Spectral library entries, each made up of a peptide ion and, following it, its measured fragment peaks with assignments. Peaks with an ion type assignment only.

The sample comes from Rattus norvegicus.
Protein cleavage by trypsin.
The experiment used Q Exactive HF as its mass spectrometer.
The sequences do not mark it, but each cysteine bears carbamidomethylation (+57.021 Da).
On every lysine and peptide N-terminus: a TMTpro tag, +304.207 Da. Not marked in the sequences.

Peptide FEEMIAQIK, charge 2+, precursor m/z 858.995
120.081	17	immonium F
200.103	11	AQ internal
305.214	87	cleaved tag
313.187	12	IAQ internal
390.133	11	EEM internal
424.288	61	a1
451.320	304	y1
452.283	135	b1
553.330	22	a2
564.404	172	y2
581.325	126	b2
674.453	19	y3-H2O
675.437	45	y3-NH3
682.373	44	a3
692.463	143	y3
710.368	272	b3
746.472	10	y4-NH3
763.500	312	y4
813.412	70	a4
841.408	461	b4
849.989	36	parent-H2O(2+)
876.583	115	y5
926.498	51	a5
954.492	370	b5
997.535	11	a6
1007.623	85	y6
1025.530	311	b6
1125.592	59	a7
1136.668	49	y7
1153.588	323	b7
1238.673	11	a8
1248.673	10	b8-H2O
1265.710	59	y8
1266.672	164	b8
1716.984	999	parent
Confidence in the match: 99%

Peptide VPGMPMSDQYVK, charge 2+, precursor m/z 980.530
155.081	34	PG internal
286.122	23	PGM internal
305.214	225	cleaved tag
316.133	16	PMS internal
376.288	406	a1
404.283	999	b1
431.159	50	PMSD internal
451.320	304	y1
514.217	18	PGMPM internal
550.388	159	y2
558.358	91	b3
559.218	30	PMSDQ internal
601.247	18	PGMPMS internal
661.402	78	a4
689.397	218	b4
713.452	133	y3
722.281	53	PMSDQY internal
823.499	22	y4-H2O
824.484	74	y4-NH3
841.510	184	y4
917.491	23	b6
956.537	70	y5
1043.569	125	y6
1119.550	58	b8
1174.609	28	y7
1247.607	39	b9
1253.663	20	y8-H2O
1271.663	481	y8
1410.672	42	b10
1459.724	37	y10
1509.739	44	b11
1538.766	31	y11-H2O
1556.777	740	y11
Confidence in the match: 99%

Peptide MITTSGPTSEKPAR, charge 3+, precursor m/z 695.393
175.119	39	y1
305.214	41	cleaved tag
326.182	25	y3-NH3
343.209	53	y3
408.260	22	a1
436.254	90	b1
549.339	58	b2
650.386	39	b3
750.432	153	TSEK internal
775.510	62	y4
838.466	28	b5
895.488	44	b6
991.590	20	y6
1189.688	88	y8
1246.708	114	y9
1309.666	19	b10
1333.741	97	y10
1434.787	101	y11
1517.814	14	y12-H2O
1535.835	180	y12
1648.919	129	y13
1741.964	45	b11
2084.164	999	parent
Confidence in the match: 99%

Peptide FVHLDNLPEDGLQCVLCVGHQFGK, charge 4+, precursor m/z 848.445
110.071	335	immonium H
120.081	65	immonium F
305.215	158	cleaved tag
342.130	56	PED internal
343.161	39	LDN internal
399.151	47	PEDG internal
451.320	107	y1
452.283	93	b1
508.342	141	y2
551.352	349	b2
640.294	55	PEDGLQ internal
655.410	233	y3
660.416	63	a3
688.411	549	b3
766.444	45	y4-NH3
783.470	165	y4
801.495	135	b4
916.522	495	b5
920.529	123	y5
977.550	307	y6
1002.570	253	a6
1013.537	63	b6-NH3
1030.565	999	b6
1076.620	101	y7
1115.654	207	a7
1143.649	514	b7
1236.649	195	y8
1349.734	200	y9
1448.807	73	y10
1484.774	52	b10
1541.794	103	b11
1608.832	157	y11
1654.883	71	b12
1719.866	113	y12-NH3
1736.890	88	y12
1782.937	48	b13
1906.997	140	y14
1942.965	37	b14
2022.024	107	y15
2151.062	66	y16
2230.098	112	y17-H2O
2248.118	611	y17
Confidence in the match: 99%

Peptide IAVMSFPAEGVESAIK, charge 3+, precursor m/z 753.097
120.081	423	immonium F
141.102	112	PA-CO internal
157.097	36	GV internal
169.097	226	PA internal
187.071	40	EG internal
229.119	22	VE internal
258.109	44	AEG internal
286.140	35	EGV internal
298.140	355	PAE internal
305.214	58	cleaved tag
355.161	351	PAEG internal
373.172	30	GVES internal
390.303	41	a1
415.183	20	EGVE internal
418.299	183	b1
445.208	26	FPAE internal
451.320	826	y1
454.230	77	PAEGV internal
489.336	246	b2
560.409	29	a3
564.404	762	y2
583.273	75	PAEGVE internal
588.404	455	b3
635.441	277	y3
691.450	23	a4
704.463	22	y4-H2O
719.445	445	b4
722.473	442	y4
778.484	35	a5
788.466	731	b5-H2O
806.477	714	b5
833.505	93	y5-H2O
851.516	400	y5
925.550	218	a6
935.534	958	b6-H2O
950.585	45	y6
953.545	999	b6
1007.606	126	y7
1050.598	63	b7
1121.635	121	b8
1136.650	31	y8
1207.686	22	y9
1250.677	100	b9
1279.705	28	a10
1286.729	22	y10-H2O
1304.738	77	y10
1307.699	145	b10
1406.769	26	b11
Confidence in the match: 99%